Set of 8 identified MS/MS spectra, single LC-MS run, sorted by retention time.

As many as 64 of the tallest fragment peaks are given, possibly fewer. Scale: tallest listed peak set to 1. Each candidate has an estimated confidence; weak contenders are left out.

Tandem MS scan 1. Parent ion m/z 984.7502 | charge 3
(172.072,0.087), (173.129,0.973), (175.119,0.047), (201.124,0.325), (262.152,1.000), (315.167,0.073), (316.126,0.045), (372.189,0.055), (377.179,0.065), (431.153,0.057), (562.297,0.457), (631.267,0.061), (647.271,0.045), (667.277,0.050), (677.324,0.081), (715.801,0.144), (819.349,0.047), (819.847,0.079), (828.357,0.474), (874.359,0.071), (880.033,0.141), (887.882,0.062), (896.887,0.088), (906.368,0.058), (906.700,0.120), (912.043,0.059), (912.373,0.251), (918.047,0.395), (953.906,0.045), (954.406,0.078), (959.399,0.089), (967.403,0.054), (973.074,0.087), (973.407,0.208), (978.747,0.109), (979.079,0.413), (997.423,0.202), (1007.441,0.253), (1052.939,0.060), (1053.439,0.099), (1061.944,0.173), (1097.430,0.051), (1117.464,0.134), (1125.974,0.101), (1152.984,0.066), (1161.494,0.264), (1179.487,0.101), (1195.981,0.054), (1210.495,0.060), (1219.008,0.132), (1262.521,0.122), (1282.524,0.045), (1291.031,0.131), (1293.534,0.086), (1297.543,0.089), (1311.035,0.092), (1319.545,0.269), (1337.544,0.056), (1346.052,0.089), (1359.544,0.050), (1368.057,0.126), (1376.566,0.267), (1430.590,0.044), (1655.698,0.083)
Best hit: SLNGGSDAQESNHPQHNGDSNEDGKDSR
Estimated confidence: near certain
Lower-ranked matches: none
Modified residues: none; Measured neutral mass: 2951.229 Da
Labelled peaks: internal-NG (172.072); a2 (173.129); y1 (175.119); b2 (201.124); y2 (262.152); b3 (315.167); internal-NGGS (316.126); b4 (372.189); y3 (377.179); y5 (562.297); b7 (631.267); y12(2+) (647.271); y6 (677.324); y13(2+) (715.801); y15-H2O(2+) (819.349); y15-NH3(2+) (819.847); y15(2+) (828.357); y25(3+) (880.033); y16-H2O(2+) (887.882); y16(2+) (896.887); y26(3+) (918.047); y17(2+) (953.906); y17(2+) 13C (954.406); b19(2+) (973.407); parent-H2O(3+) (978.747); parent-NH3(3+) (979.079); y18(2+) (997.423); y9 (1007.441); y19-H2O(2+) (1052.939); y19-NH3(2+) (1053.439); y19(2+) (1061.944); y20-NH3(2+) (1117.464); y20(2+) (1125.974); y21-NH3(2+) (1152.984); y21(2+) (1161.494); y11 (1179.487); b23(2+) (1195.981); y22-NH3(2+) (1210.495); y22(2+) (1219.008); y23(2+) (1262.521); y24-NH3(2+) (1282.524); y24(2+) (1291.031); y12 (1293.534); b13 (1297.543); y25-NH3(2+) (1311.035); y25(2+) (1319.545); b26-NH3(2+) (1337.544); b26(2+) (1346.052); y26-NH3(2+) (1368.057); y26(2+) (1376.566); y13 (1430.590); y15 (1655.698)

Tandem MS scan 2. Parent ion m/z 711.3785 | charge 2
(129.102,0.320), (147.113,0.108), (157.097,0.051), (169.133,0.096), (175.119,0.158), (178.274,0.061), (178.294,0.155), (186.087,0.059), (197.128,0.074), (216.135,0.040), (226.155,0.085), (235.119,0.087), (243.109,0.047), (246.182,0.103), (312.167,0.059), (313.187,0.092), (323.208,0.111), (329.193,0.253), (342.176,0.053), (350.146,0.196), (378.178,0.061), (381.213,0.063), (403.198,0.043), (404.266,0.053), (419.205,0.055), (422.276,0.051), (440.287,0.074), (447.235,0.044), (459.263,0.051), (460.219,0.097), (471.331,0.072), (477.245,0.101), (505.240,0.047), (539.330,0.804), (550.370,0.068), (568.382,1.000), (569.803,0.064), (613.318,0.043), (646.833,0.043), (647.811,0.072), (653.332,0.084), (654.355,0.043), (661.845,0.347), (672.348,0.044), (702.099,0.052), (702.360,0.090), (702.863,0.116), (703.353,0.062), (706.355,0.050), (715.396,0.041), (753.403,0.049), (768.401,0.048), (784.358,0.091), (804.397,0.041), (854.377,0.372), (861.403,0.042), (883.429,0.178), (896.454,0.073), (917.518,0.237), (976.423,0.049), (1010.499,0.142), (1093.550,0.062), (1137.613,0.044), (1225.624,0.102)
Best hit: VPSKNQNDPLPGR
Estimated confidence: near certain
Lower-ranked matches: none
Modified residues: none; Measured neutral mass: 1420.742 Da
Labelled peaks: a2 (169.133); y1 (175.119); b2 (197.128); y3-NH3 (312.167); internal-PSK (313.187); y3 (329.193); y5 (539.330); y10(2+) (569.803); y11(2+) (613.318); y12-NH3(2+) (653.332); b6 (654.355); y12(2+) (661.845); parent-NH3(2+) (702.863); b7 (768.401); b8 (883.429); y8 (896.454); y9 (1010.499); b10 (1093.550); y11 (1225.624)

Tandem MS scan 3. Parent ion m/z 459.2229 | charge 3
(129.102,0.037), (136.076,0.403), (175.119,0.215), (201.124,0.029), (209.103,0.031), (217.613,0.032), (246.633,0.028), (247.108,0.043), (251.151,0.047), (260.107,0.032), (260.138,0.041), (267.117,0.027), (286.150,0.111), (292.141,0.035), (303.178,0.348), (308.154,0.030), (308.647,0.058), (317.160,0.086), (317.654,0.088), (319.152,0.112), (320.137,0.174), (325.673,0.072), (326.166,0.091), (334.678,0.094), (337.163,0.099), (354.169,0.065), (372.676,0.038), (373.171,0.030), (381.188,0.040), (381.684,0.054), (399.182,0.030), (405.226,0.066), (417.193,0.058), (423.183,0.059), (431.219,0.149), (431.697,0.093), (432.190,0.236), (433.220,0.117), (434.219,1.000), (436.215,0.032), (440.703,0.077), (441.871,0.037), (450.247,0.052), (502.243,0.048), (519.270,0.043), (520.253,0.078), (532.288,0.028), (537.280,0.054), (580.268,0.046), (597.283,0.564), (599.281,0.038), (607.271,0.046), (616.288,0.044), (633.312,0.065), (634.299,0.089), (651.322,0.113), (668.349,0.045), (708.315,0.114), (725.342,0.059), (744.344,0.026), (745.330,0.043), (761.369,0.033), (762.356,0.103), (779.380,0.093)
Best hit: QAHLSNQYMQR
Estimated confidence: near certain
Lower-ranked matches: none
Modified residues: none; Measured neutral mass: 1374.647 Da
Labelled peaks: Imm-Y (136.076); y1 (175.119); internal-LS (201.124); y3-NH3(2+) (209.103); y3(2+) (217.613); internal-HL (251.151); internal-MQ (260.107); b5-H2O(2+) (260.138); y2-NH3 (286.150); y2 (303.178); b6-H2O(2+) (317.160); b6-NH3(2+) (317.654); b3-H2O (319.152); b3-NH3 (320.137); b6(2+) (326.166); b3 (337.163); b7-H2O(2+) (381.188); b7-NH3(2+) (381.684); y3-NH3 (417.193); b4-NH3 (433.220); y3 (434.219); b4 (450.247); b5-H2O (519.270); y8(2+) (520.253); b5 (537.280); y9-NH3(2+) (580.268); y4 (597.283); b6-H2O (633.312); b6-NH3 (634.299); b6 (651.322); y5-NH3 (708.315); y5 (725.342); b7-H2O (761.369); b7-NH3 (762.356); b7 (779.380)

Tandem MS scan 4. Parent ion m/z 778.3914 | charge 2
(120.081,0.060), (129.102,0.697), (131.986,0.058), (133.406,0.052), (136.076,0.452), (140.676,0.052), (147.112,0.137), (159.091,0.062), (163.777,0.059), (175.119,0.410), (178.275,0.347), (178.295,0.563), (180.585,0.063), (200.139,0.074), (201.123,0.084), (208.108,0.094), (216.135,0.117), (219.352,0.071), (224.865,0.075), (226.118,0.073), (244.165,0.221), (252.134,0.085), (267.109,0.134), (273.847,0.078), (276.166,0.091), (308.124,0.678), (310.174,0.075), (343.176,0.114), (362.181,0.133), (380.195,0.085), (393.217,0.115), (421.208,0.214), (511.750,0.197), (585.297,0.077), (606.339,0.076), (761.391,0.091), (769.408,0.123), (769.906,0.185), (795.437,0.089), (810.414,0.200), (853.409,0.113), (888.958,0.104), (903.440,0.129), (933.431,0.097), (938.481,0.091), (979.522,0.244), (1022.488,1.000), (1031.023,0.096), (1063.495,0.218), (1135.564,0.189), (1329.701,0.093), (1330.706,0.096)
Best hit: SGYLLPDTKAYGDR
Estimated confidence: very likely
Lower-ranked matches: none
Modified residues: none; Measured neutral mass: 1554.768 Da
Labelled peaks: Imm-Y (136.076); y1 (175.119); b3 (308.124); b4 (421.208); y9(2+) (511.750); y7 (810.414); y9 (1022.488); y10 (1135.564)

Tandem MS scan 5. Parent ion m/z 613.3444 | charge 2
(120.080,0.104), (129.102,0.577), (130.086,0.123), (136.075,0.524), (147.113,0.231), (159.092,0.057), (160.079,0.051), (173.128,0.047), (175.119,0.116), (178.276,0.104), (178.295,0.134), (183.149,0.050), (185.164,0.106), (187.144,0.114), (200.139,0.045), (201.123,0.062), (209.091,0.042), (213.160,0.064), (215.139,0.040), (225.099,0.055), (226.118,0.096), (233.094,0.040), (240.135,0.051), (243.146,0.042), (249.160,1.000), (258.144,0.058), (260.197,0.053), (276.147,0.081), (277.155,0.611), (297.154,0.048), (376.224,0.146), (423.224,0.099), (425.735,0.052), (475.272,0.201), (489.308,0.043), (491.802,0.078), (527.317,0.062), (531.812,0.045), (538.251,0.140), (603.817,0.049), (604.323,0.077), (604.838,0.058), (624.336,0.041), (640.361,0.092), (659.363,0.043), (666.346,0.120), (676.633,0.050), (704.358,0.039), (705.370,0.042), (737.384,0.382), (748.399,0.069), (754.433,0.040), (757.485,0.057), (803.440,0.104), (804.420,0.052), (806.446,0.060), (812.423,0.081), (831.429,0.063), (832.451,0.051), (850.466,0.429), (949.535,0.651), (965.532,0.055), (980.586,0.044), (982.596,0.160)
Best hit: YIVLAKDFEK
Estimated confidence: near certain
Lower-ranked matches: none
Modified residues: none; Measured neutral mass: 1224.674 Da
Labelled peaks: Imm-F (120.080); y1-H2O (129.102); y1-NH3 (130.086); Imm-Y (136.075); y1 (147.113); internal-IV-CO (185.164); internal-AK (200.139); internal-IV (213.160); a2 (249.160); y2-H2O (258.144); b2 (277.155); b3 (376.224); y3 (423.224); y7(2+) (425.735); y8(2+) (475.272); b4 (489.308); y9(2+) (531.812); y4 (538.251); parent-NH3(2+) (604.838); y5 (666.346); y6 (737.384); y7-H2O (832.451); y7 (850.466); y8 (949.535)

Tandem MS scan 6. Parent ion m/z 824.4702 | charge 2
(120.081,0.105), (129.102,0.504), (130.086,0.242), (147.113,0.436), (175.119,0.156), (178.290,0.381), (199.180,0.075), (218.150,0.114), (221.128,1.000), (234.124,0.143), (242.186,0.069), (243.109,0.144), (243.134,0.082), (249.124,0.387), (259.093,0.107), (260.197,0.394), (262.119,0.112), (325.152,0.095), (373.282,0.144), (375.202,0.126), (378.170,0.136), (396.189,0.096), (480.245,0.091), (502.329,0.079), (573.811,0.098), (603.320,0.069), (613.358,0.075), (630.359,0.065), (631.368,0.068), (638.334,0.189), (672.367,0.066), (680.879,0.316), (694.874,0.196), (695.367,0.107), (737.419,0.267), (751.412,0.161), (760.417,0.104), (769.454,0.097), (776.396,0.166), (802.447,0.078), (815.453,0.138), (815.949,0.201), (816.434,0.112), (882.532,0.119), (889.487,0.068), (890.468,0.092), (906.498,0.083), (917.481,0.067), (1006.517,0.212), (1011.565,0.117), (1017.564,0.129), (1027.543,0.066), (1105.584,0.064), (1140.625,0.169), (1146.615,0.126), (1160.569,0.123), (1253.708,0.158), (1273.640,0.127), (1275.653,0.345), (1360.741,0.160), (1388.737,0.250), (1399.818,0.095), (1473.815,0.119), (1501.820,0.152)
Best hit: TFEELRLKEELLK
Estimated confidence: near certain
Lower-ranked matches: none
Modified residues: none; Measured neutral mass: 1646.926 Da
Labelled peaks: Imm-F (120.081); y1-H2O (129.102); y1-NH3 (130.086); y1 (147.113); a2 (221.128); y2-H2O (242.186); internal-EL (243.134); b2 (249.124); internal-EE (259.093); y2 (260.197); y3 (373.282); b3 (378.170); y4 (502.329); b9(2+) (573.811); y5-H2O (613.358); y5 (631.368); b10(2+) (638.334); b11(2+) (694.874); b12(2+) (751.412); b6 (776.396); parent-H2O(2+) (815.453); parent-NH3(2+) (815.949); b7 (889.487); b8 (1017.564); b9 (1146.615); b10 (1275.653); a11 (1360.741); b11 (1388.737); y11 (1399.818); b12 (1501.820)
Looks chimeric with: NFILDQTNVSAAAQR, charge 2, m/z 824.43; its peaks: y1 (175.119); b2 (262.119); b3 (375.202); y6 (603.320); y8 (816.434); y9 (917.481); y11 (1160.569)

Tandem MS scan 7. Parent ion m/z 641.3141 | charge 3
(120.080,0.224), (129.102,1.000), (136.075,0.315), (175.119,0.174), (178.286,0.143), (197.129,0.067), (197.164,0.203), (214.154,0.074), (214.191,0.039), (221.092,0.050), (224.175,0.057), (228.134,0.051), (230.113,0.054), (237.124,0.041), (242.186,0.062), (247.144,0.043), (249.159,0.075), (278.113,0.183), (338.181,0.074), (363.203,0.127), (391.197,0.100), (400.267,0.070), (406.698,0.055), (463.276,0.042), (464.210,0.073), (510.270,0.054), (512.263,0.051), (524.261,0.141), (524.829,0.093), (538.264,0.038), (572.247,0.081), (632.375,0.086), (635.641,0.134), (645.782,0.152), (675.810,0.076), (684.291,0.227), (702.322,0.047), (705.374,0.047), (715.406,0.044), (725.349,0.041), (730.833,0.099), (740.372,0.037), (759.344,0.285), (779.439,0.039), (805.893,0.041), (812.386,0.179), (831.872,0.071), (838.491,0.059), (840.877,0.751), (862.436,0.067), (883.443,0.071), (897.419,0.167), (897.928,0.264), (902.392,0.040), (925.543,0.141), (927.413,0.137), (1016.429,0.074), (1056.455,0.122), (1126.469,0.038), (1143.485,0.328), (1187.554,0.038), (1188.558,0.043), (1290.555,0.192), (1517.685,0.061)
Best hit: KIYGGLFSEDKC(+57.02)WYR
Estimated confidence: near certain
Lower-ranked matches: none
Modified residues: carbamidomethylation on C12; Measured neutral mass: 1920.920 Da
Labelled peaks: Imm-F (120.080); Imm-Y (136.075); y1 (175.119); a2 (214.191); internal-YG (221.092); b2-H2O (224.175); internal-GGL (228.134); b2 (242.186); internal-YGG (278.113); y2 (338.181); internal-IYGG (391.197); y5(2+) (406.698); y6(2+) (464.210); y3 (524.261); y8(2+) (572.247); b6 (632.375); parent-NH3(3+) (635.641); y9(2+) (645.782); y4 (684.291); y10(2+) (702.322); y11(2+) (730.833); y12(2+) (759.344); b7 (779.439); y5 (812.386); y13-H2O(2+) (831.872); y13(2+) (840.877); y14(2+) (897.419); y14(2+) 13C (897.928); y6 (927.413); y7 (1056.455); y8-NH3 (1126.469); y8 (1143.485); y9 (1290.555); y12 (1517.685)

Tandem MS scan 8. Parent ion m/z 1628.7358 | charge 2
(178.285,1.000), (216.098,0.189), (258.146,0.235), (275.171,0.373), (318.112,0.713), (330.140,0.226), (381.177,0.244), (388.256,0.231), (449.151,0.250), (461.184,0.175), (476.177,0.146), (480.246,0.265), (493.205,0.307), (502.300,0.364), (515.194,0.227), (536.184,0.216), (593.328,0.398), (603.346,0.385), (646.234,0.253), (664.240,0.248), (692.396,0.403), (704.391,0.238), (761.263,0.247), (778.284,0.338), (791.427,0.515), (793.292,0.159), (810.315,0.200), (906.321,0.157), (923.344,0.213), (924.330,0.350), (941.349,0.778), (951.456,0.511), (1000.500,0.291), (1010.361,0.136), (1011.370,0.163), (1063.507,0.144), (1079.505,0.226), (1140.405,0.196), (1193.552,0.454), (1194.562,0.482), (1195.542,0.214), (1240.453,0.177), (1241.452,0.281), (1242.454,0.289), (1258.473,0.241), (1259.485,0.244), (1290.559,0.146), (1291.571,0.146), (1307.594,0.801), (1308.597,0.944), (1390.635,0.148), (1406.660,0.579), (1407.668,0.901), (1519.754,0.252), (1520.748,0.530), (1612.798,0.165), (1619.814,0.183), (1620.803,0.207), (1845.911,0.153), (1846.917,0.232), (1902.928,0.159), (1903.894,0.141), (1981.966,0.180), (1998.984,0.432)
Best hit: DAMMSQNYSETPGPEVIVNNQC(+57.02)STTNLQK
Estimated confidence: near certain
Lower-ranked matches: none
Modified residues: carbamidomethylation on C22; Measured neutral mass: 3255.457 Da
Labelled peaks: internal-SQ (216.098); y2-NH3 (258.146); y2 (275.171); b3 (318.112); internal-SQN (330.140); internal-PGPE (381.177); y3 (388.256); b4 (449.151); internal-MSQN (461.184); internal-PGPEV (480.246); internal-SQNY (493.205); y4 (502.300); b5 (536.184); internal-PGPEVI (593.328); y5 (603.346); b6-H2O (646.234); b6 (664.240); y6 (704.391); b7-NH3 (761.263); b7 (778.284); y7 (791.427); b8-H2O (923.344); b8-NH3 (924.330); b8 (941.349); y8 (951.456); b9-H2O (1010.361); b9-H2O 13C (1011.370); y9 (1079.505); b10-NH3 (1140.405); y10 (1193.552); y10 13C (1194.562); b11-H2O (1240.453); b11-NH3 (1241.452); b11-NH3 13C (1242.454); b11 (1258.473); b11 13C (1259.485); y11-NH3 (1290.559); y11-NH3 13C (1291.571); y11 (1307.594); y11 13C (1308.597); y12 (1406.660); y12 13C (1407.668); y13 (1519.754); y18-NH3 (1981.966); y18 (1998.984)

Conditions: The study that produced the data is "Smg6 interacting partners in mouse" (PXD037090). Organism(s): Mus musculus. The study asks how the NMD endonuclease SMG6 acts in male germ cells and whether it links to the chromatoid body and the piRNA pathway. Testis lysates from adult mice were immunoprecipitated with anti-SMG6, anti-SMG7 or rabbit IgG control, and the bound proteins were identified by mass spectrometry. Sample conditions: material: chromatoid body from testis; genotype: control (Smg6 floxed, Ngn3-Cre negative); extract: DDX4 immunoprecipitation (chromatoid body isolation). Protein cleavage by trypsin. Data were collected with HCD fragmentation on LTQ Orbitrap Elite.